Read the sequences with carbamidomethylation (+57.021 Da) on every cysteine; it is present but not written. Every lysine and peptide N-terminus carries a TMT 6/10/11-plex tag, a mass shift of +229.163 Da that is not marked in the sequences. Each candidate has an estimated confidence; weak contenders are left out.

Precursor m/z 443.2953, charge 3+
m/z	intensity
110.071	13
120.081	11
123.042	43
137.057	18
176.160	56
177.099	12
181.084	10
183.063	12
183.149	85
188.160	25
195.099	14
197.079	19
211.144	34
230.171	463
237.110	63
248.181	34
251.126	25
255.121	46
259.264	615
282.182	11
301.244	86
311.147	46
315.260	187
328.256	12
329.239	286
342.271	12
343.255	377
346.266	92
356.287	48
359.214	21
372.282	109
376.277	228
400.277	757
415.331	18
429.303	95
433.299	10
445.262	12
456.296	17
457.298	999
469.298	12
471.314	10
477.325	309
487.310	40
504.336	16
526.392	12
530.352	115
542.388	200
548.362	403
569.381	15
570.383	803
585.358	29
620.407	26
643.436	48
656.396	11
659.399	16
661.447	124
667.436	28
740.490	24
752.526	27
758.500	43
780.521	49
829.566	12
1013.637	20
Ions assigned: 457.30 b2, 570.38 b3, 230.17 cleaved tag, 548.36 y3, 477.33 y2, 329.24 b1, 376.28 y1, 542.39 a3, 661.45 y4, 530.35 y3-18, 429.30 a2, 301.24 a1, 183.15 LP-28 internal, 780.52 b5, 643.44 y4-18, 758.50 y5, 211.14 LP internal, 667.44 b4, 752.53 a5, 740.49 y5-18, 282.18 PLA internal
Rank 1: VQLPLATK
Confidence in the match: 0.99
Molecular formula: C56[13C]8H112N12[15N]2O15; Calculated mass: 1326.8641 Da; Precursor mass error: +0.0 ppm; Explained intensity: 60%; Cleavages seen: 7 of 7; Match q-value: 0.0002; From protein: Glycine betaine transport system permease protein OpuAB (opuAB, P46921); Residues: 200-207; Organism: Bacillus subtilis; Observed mass: 1326.864 Da; Residues the ladder does not order: none

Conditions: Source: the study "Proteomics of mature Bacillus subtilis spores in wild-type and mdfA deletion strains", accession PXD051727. Sample from Bacillus subtilis PY79. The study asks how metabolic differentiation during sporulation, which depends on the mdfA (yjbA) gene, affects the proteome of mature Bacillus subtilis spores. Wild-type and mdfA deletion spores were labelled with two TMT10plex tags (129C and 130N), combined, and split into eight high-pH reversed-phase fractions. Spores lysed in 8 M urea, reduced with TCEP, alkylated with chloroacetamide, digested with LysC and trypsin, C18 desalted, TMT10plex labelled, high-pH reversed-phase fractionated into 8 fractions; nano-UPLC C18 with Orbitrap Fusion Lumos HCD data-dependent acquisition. Sample conditions: strain: PY79; material: mature spores; extract: high pH reversed-phase peptide fraction; fraction: 7. The proteins underwent trypsin digestion.